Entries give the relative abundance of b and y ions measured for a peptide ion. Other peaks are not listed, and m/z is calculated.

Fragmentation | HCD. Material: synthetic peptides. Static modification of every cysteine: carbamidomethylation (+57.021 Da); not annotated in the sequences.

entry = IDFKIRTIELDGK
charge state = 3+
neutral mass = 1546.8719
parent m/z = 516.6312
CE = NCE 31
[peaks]
(147.113 60) "y1"
(204.134 649) "y2"
(229.118 280) "b2"
(319.161 60) "y3"
(376.187 30) "b3"
(432.245 60) "y4"
(437.761 20) "b7^2"
(466.264 40) "y8^2"
(494.303 30) "b8^2"
(504.282 20) "b4"
(522.806 250) "y9^2"
(558.824 180) "b9^2"
(561.288 40) "y5"
(586.854 250) "y10^2"
(660.388 899) "y11^2"
(672.880 370) "b11^2"
(674.372 20) "y6"
(701.390 30) "b12^2"
(717.901 999) "y12^2"
(775.420 30) "y7"
(874.515 10) "b7"
(1044.605 20) "y9"
(1116.641 80) "b9"

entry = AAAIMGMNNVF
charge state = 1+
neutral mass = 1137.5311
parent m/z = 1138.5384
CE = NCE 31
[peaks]
(143.081 130) "b2"
(214.119 999) "b3"
(327.203 779) "b4"
(379.198 100) "y3"
(458.243 210) "b5"
(515.265 470) "b6"
(646.305 240) "b7"
(760.348 150) "b8"
(874.391 270) "b9"
(973.459 230) "b10"

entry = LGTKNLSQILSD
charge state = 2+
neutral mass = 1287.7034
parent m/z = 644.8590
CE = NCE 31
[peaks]
(134.045 86) "y1"
(171.113 62) "b2"
(221.077 851) "y2"
(334.161 222) "y3"
(421.740 407) "b8^2"
(447.245 62) "y4"
(478.282 284) "b9^2"
(514.298 86) "b5"
(575.304 25) "y5"
(578.340 99) "b11^2"
(627.382 197) "b6"
(714.414 74) "b7"
(842.473 999) "b8"
(955.557 801) "b9"
(1068.641 185) "b10"

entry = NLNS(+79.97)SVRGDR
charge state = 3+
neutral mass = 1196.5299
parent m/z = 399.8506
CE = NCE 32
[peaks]
(174.087 10) "y3^2"
(175.119 999) "y1"
(228.134 130) "b2"
(252.138 210) "y4^2"
(290.146 20) "y2"
(301.672 220) "y5^2"
(342.177 100) "b3"
(345.188 450) "y6^2"
(347.167 300) "y3"
(485.709 40) "y8^2"
(542.251 90) "y9^2"

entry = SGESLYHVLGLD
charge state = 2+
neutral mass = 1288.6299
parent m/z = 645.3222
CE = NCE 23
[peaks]
(134.045 240) "y1"
(145.061 250) "b2"
(247.129 390) "y2"
(274.103 370) "b3"
(304.150 589) "y3"
(361.135 150) "b4"
(417.234 160) "y4"
(474.219 190) "b5"
(493.751 80) "b9^2"
(516.303 120) "y5"
(522.261 480) "b10^2"
(573.295 110) "y10^2"
(578.803 889) "b11^2"
(601.806 70) "y11^2"
(653.362 240) "y6"
(774.342 100) "b7"
(816.425 500) "y7"
(873.410 250) "b8"
(929.509 200) "y8"
(986.494 959) "b9"
(1016.541 350) "y9"
(1043.516 999) "b10"
(1156.600 150) "b11"

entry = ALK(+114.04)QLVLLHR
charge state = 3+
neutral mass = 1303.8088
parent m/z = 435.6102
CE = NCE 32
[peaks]
(156.593 30) "y2^2"
(175.119 280) "y1"
(185.128 60) "b2"
(213.135 30) "y3^2"
(269.677 70) "y4^2"
(278.166 40) "b4^2"
(312.178 240) "y2"
(425.262 519) "y3"
(427.266 110) "b3"
(538.346 999) "y4"
(555.325 110) "b4"
(560.851 40) "y8^2"
(637.414 290) "y5"
(668.409 150) "b5"
(750.498 170) "y6"
(878.557 80) "y7"

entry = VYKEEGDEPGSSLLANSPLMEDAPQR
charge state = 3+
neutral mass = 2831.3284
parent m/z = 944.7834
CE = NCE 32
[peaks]
(175.119 70) "y1"
(263.139 40) "b2"
(303.178 10) "y2"
(391.234 30) "b3"
(400.230 300) "y3"
(471.267 589) "y4"
(520.277 70) "b4"
(528.761 240) "y9^2"
(552.746 10) "b10^2"
(572.277 60) "y10^2"
(586.294 210) "y5"
(596.262 20) "b11^2"
(639.778 30) "b12^2"
(649.319 70) "b5"
(664.817 30) "y12^2"
(696.320 20) "b13^2"
(706.341 20) "b6"
(715.337 260) "y6"
(721.359 20) "y13^2"
(752.862 20) "b14^2"
(821.368 90) "b7"
(846.377 370) "y7"
(888.918 40) "b17^2"
(937.444 10) "b18^2"
(941.970 30) "y18^2"
(950.410 180) "b8"
(959.461 170) "y8"
(1056.514 999) "y9"
(1059.507 20) "b20^2"
(1104.484 30) "b10"
(1143.546 300) "y10"
(1191.516 20) "b11"
(1257.589 390) "y11"
(1278.548 80) "b12"
(1328.626 300) "y12"
(1329.616 190) "b25^2"
(1391.633 80) "b13"
(1441.710 90) "y13"
(1504.717 30) "b14"
(1575.754 20) "b15"
(1689.797 10) "b16"
(1776.829 20) "b17"

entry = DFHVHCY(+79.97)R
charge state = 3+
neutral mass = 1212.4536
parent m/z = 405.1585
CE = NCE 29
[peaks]
(175.119 180) "y1"
(263.103 20) "b2"
(289.593 120) "y3^2"
(318.648 30) "b5^2"
(358.123 639) "y4^2"
(400.162 180) "b3"
(407.657 430) "y5^2"
(418.149 240) "y2"
(476.186 909) "y6^2"
(499.230 30) "b4"
(549.721 100) "y7^2"
(578.179 999) "y3"
(715.238 929) "y4"
(814.307 290) "y5"

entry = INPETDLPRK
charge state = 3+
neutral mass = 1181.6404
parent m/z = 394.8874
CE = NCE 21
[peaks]
(228.134 140) "b2"
(257.179 30) "y4^2"
(365.216 10) "y6^2"
(400.267 30) "y3"
(429.738 10) "y7^2"
(478.264 999) "y8^2"
(513.351 30) "y4"
(535.285 160) "y9^2"
(628.378 10) "y5"
(729.425 60) "y6"
(858.468 20) "y7"

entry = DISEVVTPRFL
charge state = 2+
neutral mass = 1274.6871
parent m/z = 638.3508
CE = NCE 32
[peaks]
(229.118 350) "b2"
(316.150 290) "b3"
(435.271 20) "y3"
(445.193 180) "b4"
(532.324 440) "y4"
(544.261 110) "b5"
(633.372 629) "y5"
(643.330 20) "b6"
(732.440 999) "y6"
(831.509 470) "y7"
(960.551 160) "y8"
(1047.583 450) "y9"

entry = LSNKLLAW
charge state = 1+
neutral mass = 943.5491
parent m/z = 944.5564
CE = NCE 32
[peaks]
(201.123 50) "b2"
(276.134 30) "y2"
(315.166 90) "b3"
(443.261 470) "b4"
(556.345 999) "b5"
(630.397 50) "y5"
(669.429 579) "b6"
(740.466 460) "b7"

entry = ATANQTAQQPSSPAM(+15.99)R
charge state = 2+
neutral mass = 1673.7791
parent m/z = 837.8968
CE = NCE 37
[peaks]
(173.092 180) "b2"
(175.119 131) "y1"
(244.129 33) "b3"
(322.154 33) "y2"
(358.172 147) "b4"
(393.191 33) "y3"
(486.231 131) "b5"
(490.244 311) "y4"
(577.276 98) "y5"
(587.278 65) "b6"
(595.285 33) "y11^2"
(658.315 49) "b7"
(664.308 65) "y6"
(761.361 999) "y7"
(786.374 33) "b8"
(889.420 213) "y8"
(914.433 33) "b9"
(1017.478 180) "y9"
(1088.515 180) "y10"
(1189.563 131) "y11"
(1317.622 16) "y12"